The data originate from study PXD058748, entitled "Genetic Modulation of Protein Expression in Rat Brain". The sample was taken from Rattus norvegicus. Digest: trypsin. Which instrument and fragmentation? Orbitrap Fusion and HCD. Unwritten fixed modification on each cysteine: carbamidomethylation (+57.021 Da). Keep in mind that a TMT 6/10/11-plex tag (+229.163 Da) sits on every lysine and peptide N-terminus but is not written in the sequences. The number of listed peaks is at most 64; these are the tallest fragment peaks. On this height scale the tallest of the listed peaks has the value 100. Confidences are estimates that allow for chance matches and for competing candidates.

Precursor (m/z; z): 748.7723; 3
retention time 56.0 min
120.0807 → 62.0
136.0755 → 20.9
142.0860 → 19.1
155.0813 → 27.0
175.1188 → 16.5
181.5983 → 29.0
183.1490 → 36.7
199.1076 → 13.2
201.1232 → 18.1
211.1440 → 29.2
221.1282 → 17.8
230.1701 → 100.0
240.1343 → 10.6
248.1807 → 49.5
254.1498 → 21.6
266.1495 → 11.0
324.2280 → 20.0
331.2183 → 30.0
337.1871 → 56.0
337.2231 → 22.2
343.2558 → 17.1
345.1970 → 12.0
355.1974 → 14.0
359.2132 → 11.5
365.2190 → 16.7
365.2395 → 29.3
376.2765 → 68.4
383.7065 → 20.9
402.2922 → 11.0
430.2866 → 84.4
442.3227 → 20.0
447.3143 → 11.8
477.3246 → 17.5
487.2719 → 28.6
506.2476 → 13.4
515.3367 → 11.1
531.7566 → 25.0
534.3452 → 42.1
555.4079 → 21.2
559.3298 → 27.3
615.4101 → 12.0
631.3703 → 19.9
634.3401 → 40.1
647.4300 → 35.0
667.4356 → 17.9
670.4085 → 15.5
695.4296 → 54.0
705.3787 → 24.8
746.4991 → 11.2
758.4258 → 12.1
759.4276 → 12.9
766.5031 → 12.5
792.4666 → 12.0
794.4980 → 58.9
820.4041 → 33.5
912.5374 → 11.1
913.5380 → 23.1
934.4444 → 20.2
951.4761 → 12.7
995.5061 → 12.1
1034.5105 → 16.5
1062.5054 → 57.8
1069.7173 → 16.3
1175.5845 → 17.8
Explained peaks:
mz,ion
376.28,y_1 +K
477.32,y_2 +T
534.35,y_3 +G
647.43,y_4 +I
746.50,y_5 +V
1069.72,y_8 +PLL
359.21,b_1 +E
487.27,b_2 +Q
634.34,b_3 +F
705.38,b_4 +A
820.40,b_5 +D
934.44,b_6 +N
1062.51,b_7 +Q
1175.58,b_8 +I
365.24,y_5-NH3²⁺
331.22,a_1
1034.51,a_7
324.23,int. IPL
120.08,F immonium
230.17,intact tag
Hits:
#1 EQFADNQIPLLVIGTK (high, 99%)
Modified residues: only the fixed ones
Formula: C97[13C]8H172N22[15N]2O29
Mass error: +0.9 ppm
Share of listed intensity explained: 41%
From protein: Rab-like protein 3 (Rabl3, A0A8I5ZPU0)
Protein positions: 133-148